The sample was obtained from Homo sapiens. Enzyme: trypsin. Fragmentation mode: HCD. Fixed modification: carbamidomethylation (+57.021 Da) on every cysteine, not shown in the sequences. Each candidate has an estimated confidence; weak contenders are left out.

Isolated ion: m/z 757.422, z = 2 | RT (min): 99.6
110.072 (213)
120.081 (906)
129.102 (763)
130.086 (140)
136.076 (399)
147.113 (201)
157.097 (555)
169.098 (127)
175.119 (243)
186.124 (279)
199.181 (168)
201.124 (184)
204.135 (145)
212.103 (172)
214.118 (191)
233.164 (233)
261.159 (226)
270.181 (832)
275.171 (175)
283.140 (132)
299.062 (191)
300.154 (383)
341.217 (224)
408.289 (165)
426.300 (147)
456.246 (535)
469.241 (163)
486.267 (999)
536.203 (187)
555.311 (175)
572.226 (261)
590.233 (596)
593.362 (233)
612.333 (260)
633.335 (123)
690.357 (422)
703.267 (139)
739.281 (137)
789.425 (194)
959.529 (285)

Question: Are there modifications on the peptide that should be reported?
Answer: Yes; carbamylation on the N-terminus.

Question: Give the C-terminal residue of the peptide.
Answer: Lysine, symbol K.

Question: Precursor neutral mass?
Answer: Take the m/z, subtract 1.00728, multiply what remains by 2, and you get 1512.829 Da.

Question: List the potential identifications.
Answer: (carb)-LIADVGLVGFPNAGK [almost certain]

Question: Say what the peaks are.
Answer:
120.081,imm F
129.102,a1
130.086,y1-NH3
147.113,y1
157.097,b1
186.124,y2-H2O
204.135,y2
212.103,internal PN
270.181,b2
275.171,y3
283.140,internal PNA
300.154,internal IAD
341.217,b3
456.246,b4
469.241,y5-NH3
486.267,y5
555.311,b5
612.333,b6
633.335,y6
690.357,y7
789.425,y8
959.529,y10

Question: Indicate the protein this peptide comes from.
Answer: GTP-binding protein 10 (GTPBP10, A4D1E9), residues 147 to 161.

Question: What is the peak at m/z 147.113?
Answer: The signal at m/z 147.113 corresponds to y1, namely the last residue (K), charge 1+.

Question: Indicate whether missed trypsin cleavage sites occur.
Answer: No missed sites.